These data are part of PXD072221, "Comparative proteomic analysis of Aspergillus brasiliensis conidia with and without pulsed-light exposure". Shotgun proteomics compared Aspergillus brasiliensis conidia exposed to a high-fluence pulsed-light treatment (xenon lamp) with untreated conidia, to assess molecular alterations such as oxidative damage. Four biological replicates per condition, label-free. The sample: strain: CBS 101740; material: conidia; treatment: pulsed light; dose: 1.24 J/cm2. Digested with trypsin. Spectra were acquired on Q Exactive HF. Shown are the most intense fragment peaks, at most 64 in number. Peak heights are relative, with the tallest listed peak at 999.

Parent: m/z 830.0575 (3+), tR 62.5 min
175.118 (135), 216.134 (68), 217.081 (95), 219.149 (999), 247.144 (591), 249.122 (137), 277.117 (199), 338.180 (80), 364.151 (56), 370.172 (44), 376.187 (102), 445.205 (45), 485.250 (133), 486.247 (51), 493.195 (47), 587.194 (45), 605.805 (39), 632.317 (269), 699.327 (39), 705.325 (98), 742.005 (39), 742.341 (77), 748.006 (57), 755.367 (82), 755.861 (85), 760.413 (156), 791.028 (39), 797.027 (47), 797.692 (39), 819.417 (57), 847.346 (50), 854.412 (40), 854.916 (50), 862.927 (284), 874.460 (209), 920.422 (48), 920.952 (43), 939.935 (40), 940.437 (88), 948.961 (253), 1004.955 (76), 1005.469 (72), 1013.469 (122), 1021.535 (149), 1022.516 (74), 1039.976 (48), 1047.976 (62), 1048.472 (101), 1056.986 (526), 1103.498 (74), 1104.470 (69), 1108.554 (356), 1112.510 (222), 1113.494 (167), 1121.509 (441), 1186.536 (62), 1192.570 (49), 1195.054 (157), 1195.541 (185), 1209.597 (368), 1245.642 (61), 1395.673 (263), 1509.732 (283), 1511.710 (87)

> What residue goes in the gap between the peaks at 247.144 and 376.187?
Observed 129.043, residue mass 129.043, matched to glutamate (E).

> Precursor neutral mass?
(m/z − 1.00728) × 3 = 2487.151 Da.

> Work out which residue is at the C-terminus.
Arginine, R.

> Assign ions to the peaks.
175.118 -> y1 | 338.180 -> y2 | 485.250 -> y3 | 632.317 -> y4 | 760.413 -> y5 | 874.460 -> y6 | 1021.535 -> y7 | 1108.554 -> y8 | 1209.597 -> y9 | 1395.673 -> y10 | 1509.732 -> y11 | 755.367 -> y11 2+ | 819.417 -> y12 2+ | 862.927 -> y13 2+ | 948.961 -> y15 2+ | 1013.469 -> y16 2+ | 1056.986 -> y17 2+ | 1121.509 -> y18 2+ | 748.006 -> y18 3+ | 1195.054 -> y19 2+ | 797.027 -> y19 3+ | 247.144 -> b2 | 376.187 -> b3 | 1192.570 -> y9-NH3 | 854.412 -> y13-NH3 2+ | 939.935 -> y15-H2O 2+ | 940.437 -> y15-NH3 2+ | 1004.955 -> y16-NH3 2+ | 1047.976 -> y17-H2O 2+ | 1048.472 -> y17-NH3 2+ | 1112.510 -> y18-H2O 2+ | 1186.536 -> y19-NH3 2+ | 445.205 -> b4-H2O | 920.422 -> b16-NH3 2+ | 219.149 -> a2 | 216.134 -> int SK | 217.081 -> int ES | 249.122 -> int FE-CO | 277.117 -> int FE | 364.151 -> int FES | 493.195 -> int FESE | 854.916 -> y13-NH3 2+ 13C

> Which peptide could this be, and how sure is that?
VFESEGDSKNWTSFNKFFYR - 99%